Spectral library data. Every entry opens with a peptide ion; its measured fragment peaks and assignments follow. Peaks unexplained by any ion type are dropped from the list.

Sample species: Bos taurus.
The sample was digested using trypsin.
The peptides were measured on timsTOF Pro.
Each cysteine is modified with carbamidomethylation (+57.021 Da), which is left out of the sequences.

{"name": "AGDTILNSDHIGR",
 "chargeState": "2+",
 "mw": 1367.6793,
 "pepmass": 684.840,
 "m_z": [244.094,327.133,341.218,345.140,440.212,458.223,482.279,553.301,571.308,597.311,649.325,666.330,675.845,676.330,780.376,798.382,893.461,894.433,911.462,1007.510,1024.474,1024.548,1119.562,1125.592],
 "intensity": [2,14,3,8,13,8,10,8,16,8,3,3,4,7,3,79,5,12,100,4,2,18,3,4],
 "assignment": ["b3","b4-18","int ILN","b4","b5-18","b5","y4","b6-18","b6","y5","y12^2+","y6-18","parent-18^2+","parent-17^2+","y7-18","y7","y8-18","y8-17","y8","y9-17","b10","y9","b11-18","y10"]}
Probability: 0.99

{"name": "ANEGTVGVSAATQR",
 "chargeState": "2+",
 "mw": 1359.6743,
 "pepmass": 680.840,
 "m_z": [298.095,315.124,372.143,404.224,455.184,473.192,475.256,546.294,554.240,572.261,612.257,633.325,672.335,710.333,711.330,728.347,732.386,789.413,888.480,957.448,989.531,1028.541,1046.546,1157.591,1175.591],
 "intensity": [4,4,3,2,2,6,6,8,12,1,3,40,6,3,3,2,4,100,31,2,14,2,28,2,4],
 "assignment": ["b3-17","b3","b4","y3","b5-18","b5","y4","y5","b6-18","b6","b7-17","y6","parent-17^2+","b8-18","b8-17","b8","y7","y8","y9","b11","y10","y11-18","y11","y12-18","y12"]}
Probability: 0.99

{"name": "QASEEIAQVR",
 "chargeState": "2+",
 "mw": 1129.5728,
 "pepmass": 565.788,
 "m_z": [259.087,269.124,346.122,399.150,402.242,456.252,473.279,527.208,528.185,586.360,658.293,697.390,712.302,715.406,826.433,844.444,913.472,931.479,1002.512],
 "intensity": [5,5,33,26,8,5,58,14,8,90,9,16,8,71,18,42,9,100,15],
 "assignment": ["int EE","b3-18","int SEE","b4-17","y3","y4-17","y4","b5-18","b5-17","y5","b6","y6-18","b7-17","y6","y7-18","y7","y8-18","y8","y9"]}
Probability: 0.99

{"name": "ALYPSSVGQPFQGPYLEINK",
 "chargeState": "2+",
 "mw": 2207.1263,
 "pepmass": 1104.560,
 "m_z": [261.157,318.143,348.189,374.235,445.246,616.368,619.302,700.354,718.372,775.391,838.934,876.480,886.434,903.453,933.496,1305.685,1490.771,1860.941,2024.005],
 "intensity": [7,6,8,11,10,7,15,8,23,4,7,17,4,51,28,30,6,100,38],
 "assignment": ["y2","int GPY","b3","y3","b4","y5","b6","b7-18","b7","b8","y15^2+","y7","b9-17","b9","y8","y11","y13","y17","y18"]}
Probability: 0.99